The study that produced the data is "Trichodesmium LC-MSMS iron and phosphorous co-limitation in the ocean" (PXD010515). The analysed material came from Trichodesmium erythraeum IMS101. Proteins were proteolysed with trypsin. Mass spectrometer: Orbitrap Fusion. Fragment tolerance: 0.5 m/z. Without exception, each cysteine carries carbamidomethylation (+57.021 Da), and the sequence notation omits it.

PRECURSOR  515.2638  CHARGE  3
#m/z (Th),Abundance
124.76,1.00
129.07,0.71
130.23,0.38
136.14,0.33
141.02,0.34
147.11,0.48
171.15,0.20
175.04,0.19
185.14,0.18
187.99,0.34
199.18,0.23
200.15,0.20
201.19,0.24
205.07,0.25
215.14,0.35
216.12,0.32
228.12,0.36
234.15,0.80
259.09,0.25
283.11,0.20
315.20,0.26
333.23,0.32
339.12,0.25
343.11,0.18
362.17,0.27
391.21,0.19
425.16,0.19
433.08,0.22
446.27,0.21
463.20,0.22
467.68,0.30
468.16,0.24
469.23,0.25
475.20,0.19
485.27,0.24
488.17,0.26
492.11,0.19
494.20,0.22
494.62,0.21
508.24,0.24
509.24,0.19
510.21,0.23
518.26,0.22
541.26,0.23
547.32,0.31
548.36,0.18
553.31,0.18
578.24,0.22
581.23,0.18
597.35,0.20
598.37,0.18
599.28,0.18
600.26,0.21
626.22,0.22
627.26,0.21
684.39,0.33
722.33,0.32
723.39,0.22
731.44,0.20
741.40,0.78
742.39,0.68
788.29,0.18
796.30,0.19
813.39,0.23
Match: GM(+15.99)EELNIGHTIVSK
Assignment confidence: 99%
Competing matches: none
Formula: C65H110N18O23S
Monoisotopic mass: 1542.7712 Da
Mass error: -1.0 ppm
Explained intensity: 27%
Cleavages seen: 10 of 13
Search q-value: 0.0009
Source protein: Pyridoxine 5'-phosphate synthase (pdxJ, Q10X41)
Position in protein: 206-219
Observed mass: 1542.770 Da
Order not fixed by the main ion series: G1-M2, N6-I7
Identified fragments:
| m/z | ion |
|---|---|
| 234.15 | y(2) |
| 741.40 | y(7) |
| 129.07 | y(1)-H2O |
| 147.11 | y(1) |
| 684.39 | y(6) |
| 333.23 | y(3) |
| 547.32 | y(5) |
| 315.20 | y(3)-H2O |
| 205.07 | b(2) |
| 485.27 | y(9)^2 |
| 463.20 | b(4) |
| 446.27 | y(4) |